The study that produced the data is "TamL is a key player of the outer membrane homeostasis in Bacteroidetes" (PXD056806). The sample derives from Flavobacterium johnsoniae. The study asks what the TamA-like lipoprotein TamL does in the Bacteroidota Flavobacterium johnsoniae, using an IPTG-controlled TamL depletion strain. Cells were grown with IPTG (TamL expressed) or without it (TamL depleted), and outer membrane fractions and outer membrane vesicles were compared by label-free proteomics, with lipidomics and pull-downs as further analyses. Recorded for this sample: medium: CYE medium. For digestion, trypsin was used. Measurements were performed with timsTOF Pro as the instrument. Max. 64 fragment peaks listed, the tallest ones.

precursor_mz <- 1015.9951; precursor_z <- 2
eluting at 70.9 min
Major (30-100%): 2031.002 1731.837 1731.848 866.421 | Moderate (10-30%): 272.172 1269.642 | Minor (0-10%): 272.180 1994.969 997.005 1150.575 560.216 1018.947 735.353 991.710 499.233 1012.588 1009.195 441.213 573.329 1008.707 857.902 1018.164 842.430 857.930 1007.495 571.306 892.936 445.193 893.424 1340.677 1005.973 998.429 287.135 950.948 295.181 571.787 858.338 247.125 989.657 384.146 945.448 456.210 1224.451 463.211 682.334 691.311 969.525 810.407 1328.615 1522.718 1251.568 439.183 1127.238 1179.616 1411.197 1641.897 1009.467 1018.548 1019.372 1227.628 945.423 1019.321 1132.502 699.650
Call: WIPNTQTKEELLDDTDI (90%)
Mods: none | Formula: C89H139N21O33 | Calculated mass: 2029.9844 Da | Error: -4.3 ppm | Cleavages seen: 6 of 16 | From protein: Glucose-6-phosphate 1-dehydrogenase (zwf, A5FAH4) | Taxon: Flavobacterium johnsoniae | Observed mass: 2029.976 Da
Fragment ions: 2031.002 [precursor+], 1731.837 [y15+], 866.421 [y15++], 272.172 [a2+], 560.216 [y5-H2O+], 441.213 [internal-PNTQ], 857.902 [y15-NH3++], 842.430 [b14++], 1007.495 [precursor-NH3++], 892.936 [b15++], 445.193 [y4-H2O+], 1340.677 [b11+], 247.125 [y2+], 463.211 [y4+], 691.311 [y6+], 969.525 [b8+]